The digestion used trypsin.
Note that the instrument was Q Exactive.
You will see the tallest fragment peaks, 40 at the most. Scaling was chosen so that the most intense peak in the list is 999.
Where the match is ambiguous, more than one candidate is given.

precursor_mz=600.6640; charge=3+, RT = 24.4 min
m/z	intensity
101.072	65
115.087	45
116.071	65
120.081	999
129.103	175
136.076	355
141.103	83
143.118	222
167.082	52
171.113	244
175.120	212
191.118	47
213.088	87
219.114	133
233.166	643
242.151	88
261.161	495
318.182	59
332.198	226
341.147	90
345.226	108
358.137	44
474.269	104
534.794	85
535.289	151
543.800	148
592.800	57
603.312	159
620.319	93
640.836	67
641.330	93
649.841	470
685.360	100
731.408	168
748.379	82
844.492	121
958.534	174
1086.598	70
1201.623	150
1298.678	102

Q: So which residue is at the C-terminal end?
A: Residue: arginine (R).

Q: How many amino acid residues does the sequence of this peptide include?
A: 16 residues long.

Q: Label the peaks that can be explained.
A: 175.120: y1; 345.226: y3; 474.269: y4; 603.312: y5; 731.408: y6; 844.492: y7; 958.534: y8; 1086.598: y9; 543.800: y9++; 1201.623: y10; 1298.678: y11; 649.841: y11++; 685.360: y12++; 261.161: b2; 332.198: b3; 534.794: y9-H2O++; 535.289: y9-NH3++; 592.800: y10-NH3++; 640.836: y11-H2O++; 641.330: y11-NH3++; 748.379: b14-NH3++; 233.166: a2; 143.118: int. AV-CO; 171.113: int. AV; 191.118: int. FA-CO; 213.088: int. PN(deam); 219.114: int. FA; 242.151: int. AVA; 318.182: int. FAV; 341.147: int. PN(deam)Q; 358.137: int. N(deam)QN; 101.072: Q immonium; 120.081: F immonium

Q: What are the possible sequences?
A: LFAVAPN(deam)QNLKEQ(deam)GLR
ID confidence: 98%

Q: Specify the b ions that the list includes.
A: b2 and b3.

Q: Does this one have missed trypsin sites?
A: 1, located after K11.